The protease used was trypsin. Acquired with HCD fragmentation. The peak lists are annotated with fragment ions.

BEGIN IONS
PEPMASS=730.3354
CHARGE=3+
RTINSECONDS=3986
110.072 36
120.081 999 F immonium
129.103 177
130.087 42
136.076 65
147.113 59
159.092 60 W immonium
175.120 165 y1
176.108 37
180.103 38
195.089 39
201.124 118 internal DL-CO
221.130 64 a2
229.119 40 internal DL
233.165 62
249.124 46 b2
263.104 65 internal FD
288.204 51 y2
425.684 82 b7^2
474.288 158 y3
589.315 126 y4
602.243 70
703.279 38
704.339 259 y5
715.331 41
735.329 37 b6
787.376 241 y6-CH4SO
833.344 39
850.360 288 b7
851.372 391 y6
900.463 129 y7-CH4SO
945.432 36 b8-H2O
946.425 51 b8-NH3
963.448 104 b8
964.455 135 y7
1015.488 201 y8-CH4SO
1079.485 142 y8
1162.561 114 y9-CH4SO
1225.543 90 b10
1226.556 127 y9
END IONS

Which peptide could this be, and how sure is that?
FTKDENDLFDIM(ox)DDWLR (99%)

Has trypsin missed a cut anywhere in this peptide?
Count: 1. Location: after K3.

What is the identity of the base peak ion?
Peak at m/z 120.081, assigned F immonium: the immonium ion of phenylalanine.

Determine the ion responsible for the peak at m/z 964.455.
That peak, m/z 964.455, is y7: the last 7 residues (IMDDWLR), charge 1+.

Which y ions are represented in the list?
y1, y2, y3, y4, y5, y6, y7, y8 and y9.